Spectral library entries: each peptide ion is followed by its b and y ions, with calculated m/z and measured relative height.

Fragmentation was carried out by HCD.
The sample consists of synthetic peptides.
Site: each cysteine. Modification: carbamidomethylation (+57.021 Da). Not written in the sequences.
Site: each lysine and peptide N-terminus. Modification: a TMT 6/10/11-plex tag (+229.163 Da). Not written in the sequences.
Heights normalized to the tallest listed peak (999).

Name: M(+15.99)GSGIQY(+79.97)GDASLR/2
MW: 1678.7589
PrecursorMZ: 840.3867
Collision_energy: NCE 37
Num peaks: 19
175.119 440 y1
288.203 90 y2
375.235 100 y3
377.206 90 b1
434.227 30 b2
446.272 999 y4
521.259 30 b3
561.299 40 y5
578.281 40 b4
618.321 60 y6
691.365 70 b5
819.423 60 b6
861.350 40 y7
989.409 20 y8
1102.493 30 y9
1159.514 110 y10
1234.501 20 b9
1246.546 40 y11
1303.568 130 y12

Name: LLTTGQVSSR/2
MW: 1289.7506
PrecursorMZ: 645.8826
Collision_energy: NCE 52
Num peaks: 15
175.119 569 y1
262.151 140 y2
343.254 999 b1
349.183 110 y3
448.251 60 y4
456.338 519 b2
557.386 290 b3
576.310 20 y5
633.331 60 y6
658.434 120 b4
715.455 110 b5
734.379 30 y7
835.427 20 y8
843.514 40 b6
948.511 20 y9

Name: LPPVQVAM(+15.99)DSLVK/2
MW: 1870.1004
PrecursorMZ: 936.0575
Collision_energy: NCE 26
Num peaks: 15
343.254 440 b1
376.276 80 y1
440.307 30 b2
475.344 30 y2
636.428 30 b4
675.460 100 y4
764.934 999 y12++
863.555 20 b6
1008.560 30 y7
1107.628 20 y8
1196.655 50 b9
1235.687 20 y9
1431.808 30 y11
1495.839 30 b12
1528.861 220 y12

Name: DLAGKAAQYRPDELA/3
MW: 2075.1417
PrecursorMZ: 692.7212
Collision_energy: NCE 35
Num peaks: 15
203.139 125 y2
345.197 874 b1
458.281 375 b2
472.302 375 b5++
507.821 500 b6++
529.318 375 b3
543.340 624 b7++
544.261 125 y5
607.369 999 b8++
688.901 500 b9++
745.912 250 y11++
774.423 250 y12++
809.941 250 y13++
866.483 624 y14++
1133.559 125 y10

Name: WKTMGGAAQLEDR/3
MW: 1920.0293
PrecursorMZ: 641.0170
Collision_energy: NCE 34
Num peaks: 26
175.119 999 y1
290.146 629 y2
387.257 180 b2++
416.250 120 b1
419.188 30 y3
437.781 170 b3++
503.301 250 b4++
531.812 100 b5++
532.273 40 y4
560.323 160 b6++
595.841 380 b7++
631.360 440 b8++
660.331 30 y5
695.389 659 b9++
731.368 60 y6
751.931 150 b10++
753.401 150 y12++
773.507 10 b2
816.453 230 b11++
859.427 60 y8
873.966 310 b12++
916.448 150 y9
1047.489 60 y10
1148.536 60 y11
1190.676 10 b7
1389.771 10 b9

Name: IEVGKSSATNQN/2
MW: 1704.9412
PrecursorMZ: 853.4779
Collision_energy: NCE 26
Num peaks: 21
261.119 50 y2
343.254 200 b1
375.162 40 y3
472.297 210 b2
536.842 50 b6++
571.365 200 b3
580.358 130 b7++
615.877 170 b8++
666.400 200 b9++
721.311 60 y7
723.422 310 b10++
787.451 999 b11++
985.645 80 b5
1072.677 60 b6
1135.590 180 y9
1159.709 40 b7
1230.746 100 b8
1234.659 120 y10
1331.793 60 b9
1363.702 240 y11
1445.836 100 b10

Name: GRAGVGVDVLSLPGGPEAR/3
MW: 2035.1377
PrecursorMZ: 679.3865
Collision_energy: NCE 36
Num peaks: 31
175.119 70 y1
246.156 140 y2
342.177 190 y7++
364.224 20 b6++
398.719 10 y8++
413.758 20 b7++
471.272 999 b8++
520.806 240 b9++
529.273 50 y5
577.348 280 b10++
586.294 130 y6
620.864 340 b11++
677.406 120 b12++
683.347 789 y7
727.441 10 b6
754.443 20 b14++
782.954 30 b15++
796.431 90 y8
797.433 30 y17++
826.510 10 b7
883.463 290 y9
896.002 30 b17++
931.520 10 b18++
941.537 200 b8
996.547 120 y10
1040.605 60 b9
1095.616 150 y11
1153.689 20 b10
1210.643 30 y12
1240.721 50 b11
1353.805 40 b12

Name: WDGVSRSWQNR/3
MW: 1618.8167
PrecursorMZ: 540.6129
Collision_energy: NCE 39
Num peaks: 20
175.119 400 y1
289.162 90 y2
416.250 70 b1
417.220 130 y3
423.720 20 y6++
465.753 120 b6++
467.236 30 y7++
509.269 70 b7++
531.276 490 b2
545.281 999 y9++
588.298 480 b3
602.309 80 b8++
602.794 120 y10++
603.300 180 y4
666.338 100 b9++
687.366 140 b4
690.332 230 y5
723.360 140 b10++
774.398 30 b5
933.465 20 y7

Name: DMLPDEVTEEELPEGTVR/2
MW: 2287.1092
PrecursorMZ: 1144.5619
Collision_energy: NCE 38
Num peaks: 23
175.119 180 y1
274.187 30 y2
345.197 769 b1
375.235 20 y3
432.257 310 y4
476.238 999 b2
589.322 589 b3
658.352 180 y6
686.374 10 b4
771.436 160 y7
801.401 180 b5
900.479 80 y8
930.444 110 b6
1029.512 110 b7
1130.560 20 b8
1158.564 30 y10
1259.611 80 y11
1358.680 40 y12
1388.645 20 b10
1487.722 70 y13
1517.688 30 b11
1602.749 10 y14
1699.802 110 y15

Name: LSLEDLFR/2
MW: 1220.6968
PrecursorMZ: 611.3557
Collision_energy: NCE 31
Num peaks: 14
175.119 350 y1
322.187 30 y2
343.254 170 b1
430.286 70 b2
435.271 819 y3
543.370 60 b3
550.298 130 y4
672.413 140 b4
679.341 30 y5
787.440 999 b5
792.425 40 y6
879.457 240 y7
900.524 310 b6
1047.592 140 b7

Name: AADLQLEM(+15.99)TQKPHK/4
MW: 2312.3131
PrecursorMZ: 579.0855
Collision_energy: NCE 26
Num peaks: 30
257.171 40 y2++
305.697 310 y3++
323.220 30 y4+++
365.906 30 y5+++
372.244 20 b2
376.276 120 y1
399.589 30 y6+++
448.600 190 y7+++
484.326 240 y4++
487.271 450 b3
491.615 140 y8+++
513.335 70 y2
529.309 230 y9+++
548.356 230 y5++
571.996 40 y10+++
598.879 450 y6++
600.355 440 b4
609.690 100 y11+++
610.387 699 y3
646.689 20 b13+++
671.712 30 y13+++
672.397 629 y7++
728.414 999 b5
736.918 649 y8++
793.460 450 y9++
841.498 220 b6
852.474 180 b11++
970.541 160 b7
971.545 80 y12++
1117.576 20 b8

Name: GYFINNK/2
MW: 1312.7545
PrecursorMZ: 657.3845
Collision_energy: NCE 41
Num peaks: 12
287.192 589 b1
376.276 380 y1
450.255 889 b2
490.319 310 y2
597.323 999 b3
604.362 569 y3
710.407 360 b4
717.446 260 y4
824.450 220 b5
864.514 140 y5
938.493 100 b6
1027.577 50 y6

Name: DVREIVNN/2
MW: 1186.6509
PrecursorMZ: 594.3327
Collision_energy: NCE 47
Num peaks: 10
133.061 340 y1
247.104 182 y2
345.197 999 b1
365.208 659 b4++
421.750 227 b5++
444.266 522 b2
471.285 159 b6++
528.306 91 b7++
600.367 68 b3
843.468 386 y7